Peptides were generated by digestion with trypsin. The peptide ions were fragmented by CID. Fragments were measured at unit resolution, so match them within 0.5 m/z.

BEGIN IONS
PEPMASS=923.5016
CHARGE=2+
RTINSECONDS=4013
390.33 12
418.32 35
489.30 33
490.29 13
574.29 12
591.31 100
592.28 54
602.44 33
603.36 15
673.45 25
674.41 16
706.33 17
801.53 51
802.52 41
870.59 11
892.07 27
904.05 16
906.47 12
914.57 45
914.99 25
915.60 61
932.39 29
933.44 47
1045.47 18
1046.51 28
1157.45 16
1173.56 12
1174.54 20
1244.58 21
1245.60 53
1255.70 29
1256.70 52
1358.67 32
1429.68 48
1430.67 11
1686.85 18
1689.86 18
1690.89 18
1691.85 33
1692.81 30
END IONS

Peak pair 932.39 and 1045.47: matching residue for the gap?
They sit 113.08 apart, and that matches leucine or isoleucine (L/I) (residue mass 113.08).

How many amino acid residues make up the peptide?
It contains 15 residues.

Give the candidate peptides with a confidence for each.
[+304.2071]-LALAQLPEDGSQGSR [99%]

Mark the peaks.
390.33	a1
418.32	b1
489.30	b2
490.29	b2 M+1
574.29	y6-NH3 or a3
591.31	y6
602.44	b3
603.36	b3 M+1
673.45	b4
706.33	y7
801.53	b5
932.39	y9
1045.47	y10
1173.56	y11
1244.58	y12
1255.70	b9